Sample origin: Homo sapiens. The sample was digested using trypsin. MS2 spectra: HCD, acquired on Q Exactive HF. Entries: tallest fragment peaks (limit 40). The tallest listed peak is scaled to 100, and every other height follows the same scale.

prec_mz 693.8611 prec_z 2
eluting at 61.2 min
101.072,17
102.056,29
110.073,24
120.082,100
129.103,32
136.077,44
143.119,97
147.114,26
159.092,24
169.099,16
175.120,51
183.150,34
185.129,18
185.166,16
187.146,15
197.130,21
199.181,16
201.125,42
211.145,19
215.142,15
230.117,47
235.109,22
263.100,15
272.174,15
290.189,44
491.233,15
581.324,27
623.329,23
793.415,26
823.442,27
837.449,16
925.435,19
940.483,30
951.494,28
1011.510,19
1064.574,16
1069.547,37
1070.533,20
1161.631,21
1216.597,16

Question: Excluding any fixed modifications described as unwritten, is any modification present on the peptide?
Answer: Yes, this peptide has carbamidomethylation on the N-terminus.

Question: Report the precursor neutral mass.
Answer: 1385.708 Da, the result of (m/z minus 1.00728) times 2.

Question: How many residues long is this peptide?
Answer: Peptide length = 11 residues.

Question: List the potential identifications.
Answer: [+57.0215]-LFEFAGYDVLR
Certainty: 85%

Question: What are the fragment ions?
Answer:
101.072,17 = ?
102.056,29 = imm E
110.073,24 = ?
120.082,100 = imm F
129.103,32 = ?
136.077,44 = imm Y
143.119,97 = a1
147.114,26 = ?
159.092,24 = ?
169.099,16 = ?
175.120,51 = y1
183.150,34 = ?
185.129,18 = ?
185.166,16 = ?
187.146,15 = ?
197.130,21 = ?
199.181,16 = ?
201.125,42 = ?
211.145,19 = ?
215.142,15 = ?
230.117,47 = ?
235.109,22 = ?
263.100,15 = ?
272.174,15 = ?
290.189,44 = a2
491.233,15 = ?
581.324,27 = ?
623.329,23 = ?
793.415,26 = y7
823.442,27 = ?
837.449,16 = ?
925.435,19 = ?
940.483,30 = y8
951.494,28 = ?
1011.510,19 = ?
1064.574,16 = ?
1069.547,37 = y9
1070.533,20 = ?
1161.631,21 = ?
1216.597,16 = y10

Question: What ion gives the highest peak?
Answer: Peak m/z 120.082 -> imm F: the immonium ion of phenylalanine.

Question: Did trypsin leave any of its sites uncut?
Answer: Missed sites: 0.